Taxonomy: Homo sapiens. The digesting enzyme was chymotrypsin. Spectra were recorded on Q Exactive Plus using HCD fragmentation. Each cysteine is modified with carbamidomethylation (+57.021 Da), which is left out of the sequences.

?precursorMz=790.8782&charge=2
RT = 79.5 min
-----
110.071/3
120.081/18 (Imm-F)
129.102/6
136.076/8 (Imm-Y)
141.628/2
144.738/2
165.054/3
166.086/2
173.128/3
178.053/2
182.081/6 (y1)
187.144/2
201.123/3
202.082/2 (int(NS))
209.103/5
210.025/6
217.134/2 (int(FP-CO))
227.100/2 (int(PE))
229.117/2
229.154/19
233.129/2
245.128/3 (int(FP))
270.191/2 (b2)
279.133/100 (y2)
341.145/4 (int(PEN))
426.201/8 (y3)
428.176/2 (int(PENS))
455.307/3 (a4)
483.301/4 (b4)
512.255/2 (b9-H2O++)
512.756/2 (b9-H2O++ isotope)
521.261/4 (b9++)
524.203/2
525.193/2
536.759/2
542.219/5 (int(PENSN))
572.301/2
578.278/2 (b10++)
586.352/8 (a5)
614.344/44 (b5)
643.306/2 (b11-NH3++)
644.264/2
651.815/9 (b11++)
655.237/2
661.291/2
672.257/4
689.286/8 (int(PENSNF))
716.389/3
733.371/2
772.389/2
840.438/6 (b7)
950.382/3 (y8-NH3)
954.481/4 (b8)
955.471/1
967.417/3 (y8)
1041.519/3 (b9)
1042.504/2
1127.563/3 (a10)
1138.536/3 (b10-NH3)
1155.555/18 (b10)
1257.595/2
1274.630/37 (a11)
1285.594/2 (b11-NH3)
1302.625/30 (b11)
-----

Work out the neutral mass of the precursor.
1579.742 Da, which is the difference m/z − 1.00728 multiplied by 2.

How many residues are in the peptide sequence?
Residues: 13.

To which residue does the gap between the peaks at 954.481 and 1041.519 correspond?
Gap: 87.038 | Match: serine (S) | Residue mass: 87.032

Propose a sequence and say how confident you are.
LRNVMPENSNFPY
Posterior probability: 99%
Other contenders: nothing close